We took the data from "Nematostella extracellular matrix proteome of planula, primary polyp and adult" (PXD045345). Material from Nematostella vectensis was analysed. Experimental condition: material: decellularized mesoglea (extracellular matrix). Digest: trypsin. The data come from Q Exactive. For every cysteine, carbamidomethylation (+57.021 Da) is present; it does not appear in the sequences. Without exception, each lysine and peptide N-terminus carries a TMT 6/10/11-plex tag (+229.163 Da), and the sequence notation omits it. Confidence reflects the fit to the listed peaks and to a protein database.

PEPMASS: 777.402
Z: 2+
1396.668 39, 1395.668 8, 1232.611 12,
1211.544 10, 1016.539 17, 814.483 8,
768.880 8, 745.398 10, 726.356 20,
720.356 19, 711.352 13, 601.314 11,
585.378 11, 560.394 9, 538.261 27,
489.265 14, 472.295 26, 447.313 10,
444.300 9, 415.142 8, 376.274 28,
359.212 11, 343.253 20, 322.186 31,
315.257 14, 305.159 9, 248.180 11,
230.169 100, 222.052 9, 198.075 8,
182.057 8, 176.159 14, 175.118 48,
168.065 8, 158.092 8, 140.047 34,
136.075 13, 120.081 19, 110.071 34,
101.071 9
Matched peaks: 175.12 (y(1) +R), 322.19 (y(2) +F), 538.26 (y(4) +SE), 1211.54 (y(10)), 343.25 (b(1) +I), 472.30 (b(2) +E), 585.38 (b(3) +L), 814.48 (b(5) +TQ), 1016.54 (b(7) +SD), 1232.61 (b(9) +SE), 158.09 (y(1)-NH3), 305.16 (y(2)-NH3), 315.26 (a(1)), 444.30 (a(2)), 768.88 (parent-NH3²⁺), 101.07 (Imm-Q), 120.08 (Imm-F), 230.17 (intact tag)
Ranked matches:
1. IELTQSDSEFR (secure)
Monoisotopic mass: 1552.7936 Da | Protein match: Uncharacterized protein (NEMVEDRAFT_v1g194103, A7SVW9) | Neutral mass: 1552.789 Da